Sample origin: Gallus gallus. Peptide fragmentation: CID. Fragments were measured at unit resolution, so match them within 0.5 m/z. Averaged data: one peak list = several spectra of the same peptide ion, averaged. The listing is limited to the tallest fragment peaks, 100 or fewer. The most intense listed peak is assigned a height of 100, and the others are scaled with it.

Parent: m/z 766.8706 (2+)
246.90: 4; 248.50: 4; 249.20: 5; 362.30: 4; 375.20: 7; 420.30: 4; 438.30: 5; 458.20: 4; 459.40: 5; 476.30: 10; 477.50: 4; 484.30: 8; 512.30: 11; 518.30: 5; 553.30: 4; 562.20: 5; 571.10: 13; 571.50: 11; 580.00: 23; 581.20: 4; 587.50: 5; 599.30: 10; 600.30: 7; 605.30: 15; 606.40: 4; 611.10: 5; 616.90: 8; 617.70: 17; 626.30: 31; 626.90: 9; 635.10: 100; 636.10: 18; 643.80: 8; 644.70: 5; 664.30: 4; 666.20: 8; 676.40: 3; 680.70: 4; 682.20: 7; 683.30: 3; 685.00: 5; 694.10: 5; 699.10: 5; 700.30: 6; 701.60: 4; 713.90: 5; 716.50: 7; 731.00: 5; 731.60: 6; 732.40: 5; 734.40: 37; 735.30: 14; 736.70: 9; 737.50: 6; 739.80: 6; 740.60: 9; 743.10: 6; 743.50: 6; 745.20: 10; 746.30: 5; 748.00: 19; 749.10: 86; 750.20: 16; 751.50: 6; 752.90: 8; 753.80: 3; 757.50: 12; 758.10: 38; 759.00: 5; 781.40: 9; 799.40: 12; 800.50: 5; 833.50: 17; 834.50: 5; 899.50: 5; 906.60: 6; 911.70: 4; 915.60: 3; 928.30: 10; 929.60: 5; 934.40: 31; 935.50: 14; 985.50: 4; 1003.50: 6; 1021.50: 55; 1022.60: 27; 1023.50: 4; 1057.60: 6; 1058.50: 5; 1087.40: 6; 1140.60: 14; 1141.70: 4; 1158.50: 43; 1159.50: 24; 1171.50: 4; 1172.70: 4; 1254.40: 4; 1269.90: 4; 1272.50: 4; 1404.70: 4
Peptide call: FVQHSTVEENTGGK (confidence 0.99)
Modified residues: none
Chemical formula: C65H101N19O24
Calculated mass: 1531.7267 Da
Explained intensity: 44%
Residues whose order the peaks leave open: F1-V2, G12-K14
Assignments:
362.30 → y4
375.20 → b3
458.20 → y5-H2O
476.30 → y5
484.30 → a4
512.30 → b4
580.00 → y11++
599.30 → b5
605.30 → y6
606.40 → y6 M+1
643.80 → y12++
700.30 → b6
734.40 → y7
735.30 → y7 M+1
758.10 → precursor-H2O++
781.40 → b7-H2O
799.40 → b7
800.50 → b7 M+1
833.50 → y8
834.50 → y8 M+1
934.40 → y9
935.50 → y9 M+1
1003.50 → y10-H2O
1021.50 → y10
1022.60 → y10 M+1
1057.60 → b9
1058.50 → b9 M+1
1140.60 → y11-H2O
1141.70 → y11-H2O M+1
1158.50 → y11
1159.50 → y11 M+1
1171.50 → b10
1172.70 → b10 M+1
1272.50 → b11